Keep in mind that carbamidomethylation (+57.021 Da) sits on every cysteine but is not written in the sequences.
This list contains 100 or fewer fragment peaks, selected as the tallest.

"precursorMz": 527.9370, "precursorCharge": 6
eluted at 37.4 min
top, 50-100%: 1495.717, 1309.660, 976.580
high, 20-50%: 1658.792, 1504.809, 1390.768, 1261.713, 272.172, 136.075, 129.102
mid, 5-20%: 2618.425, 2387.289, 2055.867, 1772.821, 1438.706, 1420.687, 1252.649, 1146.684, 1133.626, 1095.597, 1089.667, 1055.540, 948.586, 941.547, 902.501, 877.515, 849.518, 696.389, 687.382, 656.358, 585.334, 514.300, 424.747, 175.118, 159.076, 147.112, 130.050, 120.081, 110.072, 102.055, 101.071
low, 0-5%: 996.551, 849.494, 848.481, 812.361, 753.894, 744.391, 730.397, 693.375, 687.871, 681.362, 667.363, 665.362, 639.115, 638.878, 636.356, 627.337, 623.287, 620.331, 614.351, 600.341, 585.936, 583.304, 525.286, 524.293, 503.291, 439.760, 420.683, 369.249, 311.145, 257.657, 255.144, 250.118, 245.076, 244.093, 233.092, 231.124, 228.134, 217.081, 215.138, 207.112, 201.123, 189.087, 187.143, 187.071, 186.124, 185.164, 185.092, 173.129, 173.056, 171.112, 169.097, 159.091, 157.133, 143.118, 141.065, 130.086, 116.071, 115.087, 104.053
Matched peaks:
mz,ion
175.118,y1
272.172,y2
514.300,y4
257.657,y4++
585.334,y5
583.304,y10++
1252.649,y11
1309.660,y12
1438.706,y13
1495.717,y14
1658.792,y15
1772.821,y16
1420.687,y25++
877.515,b7
976.580,b8
1089.667,b9
1146.684,b10
1261.713,b11
1390.768,b12
1504.809,b13
255.144,y2-NH3
687.382,b12-NH3++
744.391,b13-NH3++
849.518,a7
948.586,a8
143.118,internal GI-CO
159.076,internal GE-CO
171.112,internal GI
173.056,internal GD
187.071,internal GE
217.081,internal DE-CO
244.093,internal EN
245.076,internal DE
369.249,internal VVIG
102.055,imm(E)
110.072,imm(H)
136.075,imm(Y)
159.091,imm(W)
First choice: KHGIRWVVIGDENYGEGSSREHAALEPR (99%)
PTMs: none
Chemical formula: C137H212N44O43
Monoisotopic mass: 3161.5755 Da
Mass error: +0.9 ppm
Bond coverage: 17 of 27
Protein's organism: Mus musculus
Precursor neutral mass: 3161.578 Da
Order not shown by the fragments: K1-G3, I4-V7, S19-A23, L25-E26

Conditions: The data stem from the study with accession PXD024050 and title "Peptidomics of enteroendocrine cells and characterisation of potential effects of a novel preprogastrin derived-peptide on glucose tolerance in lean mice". The specimen is from Mus musculus. Enzymatic digestion was performed using trypsin. Spectra from Q Exactive.